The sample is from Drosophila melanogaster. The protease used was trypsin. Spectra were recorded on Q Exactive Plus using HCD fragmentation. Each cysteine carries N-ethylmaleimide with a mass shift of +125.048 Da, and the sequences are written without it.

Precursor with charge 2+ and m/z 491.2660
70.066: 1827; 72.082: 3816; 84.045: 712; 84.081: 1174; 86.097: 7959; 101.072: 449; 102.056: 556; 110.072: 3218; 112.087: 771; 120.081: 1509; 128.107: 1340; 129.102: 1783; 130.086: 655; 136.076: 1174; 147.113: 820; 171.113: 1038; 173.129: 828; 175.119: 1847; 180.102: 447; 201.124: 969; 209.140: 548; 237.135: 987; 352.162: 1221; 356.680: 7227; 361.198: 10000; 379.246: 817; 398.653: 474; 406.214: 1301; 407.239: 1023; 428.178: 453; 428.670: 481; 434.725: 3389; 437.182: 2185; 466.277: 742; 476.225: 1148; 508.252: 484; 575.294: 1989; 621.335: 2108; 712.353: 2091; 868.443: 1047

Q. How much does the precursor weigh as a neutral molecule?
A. With 1.00728 as the proton mass, (m/z − 1.00728) × 2 = 980.517 Da.

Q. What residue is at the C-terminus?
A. It is arginine (R).

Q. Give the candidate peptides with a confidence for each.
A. IGVHVDWR
Certainty: 0.99

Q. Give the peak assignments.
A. {"y2": 361.198, "immonium L/I": 86.097, "y5²⁺": 356.680, "immonium V": 72.082, "y7²⁺": 434.725, "immonium H": 110.072, "b6": 621.335, "y5": 712.353, "y4": 575.294, "y1": 175.119, "y6²⁺": 406.214, "int HVD": 352.162, "y3": 476.225, "y7": 868.443, "b2": 171.113, "b4": 407.239, "int VH": 237.135, "a4": 379.246, "immonium R-NH3": 112.087, "int VH-CO": 209.140}